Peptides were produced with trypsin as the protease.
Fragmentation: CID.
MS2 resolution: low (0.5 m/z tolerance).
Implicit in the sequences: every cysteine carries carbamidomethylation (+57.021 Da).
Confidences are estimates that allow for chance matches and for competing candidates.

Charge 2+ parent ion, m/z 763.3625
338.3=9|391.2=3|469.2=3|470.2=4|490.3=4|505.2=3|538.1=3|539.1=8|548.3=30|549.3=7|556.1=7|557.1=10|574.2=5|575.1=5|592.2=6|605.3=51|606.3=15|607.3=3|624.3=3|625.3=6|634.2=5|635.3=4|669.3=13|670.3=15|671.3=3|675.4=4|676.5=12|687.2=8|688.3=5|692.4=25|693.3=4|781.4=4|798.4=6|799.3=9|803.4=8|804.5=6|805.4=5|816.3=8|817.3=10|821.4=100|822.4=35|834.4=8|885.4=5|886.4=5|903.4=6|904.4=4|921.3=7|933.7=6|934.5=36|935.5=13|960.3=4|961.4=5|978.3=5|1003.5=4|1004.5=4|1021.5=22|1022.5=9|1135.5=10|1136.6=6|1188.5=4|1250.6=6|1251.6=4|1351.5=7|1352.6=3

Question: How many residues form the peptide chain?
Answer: 14 residues in total.

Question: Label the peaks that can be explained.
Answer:
338.3 y2
548.3 y4
605.3 y5
692.4 y6
821.4 y7
934.5 y8
1021.5 y9
1135.5 y10
1250.6 y11
676.5 y12^2+
391.2 b4
505.2 b5
592.2 b6
834.4 b8
921.3 b9
978.3 b10
1188.5 b12
675.4 y6-17
803.4 y7-18
1003.5 y9-18
574.2 b6-18
687.2 b7-18
816.3 b8-18
817.3 b8-17
903.4 b9-18
960.3 b10-18
961.4 b10-17
549.3 y4 13C
606.3 y5 13C
693.3 y6 13C
822.4 y7 13C
935.5 y8 13C
1022.5 y9 13C
1136.6 y10 13C
1251.6 y11 13C

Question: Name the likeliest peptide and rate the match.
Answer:
- SSTDNSIESGPLYR (almost certain, 99%)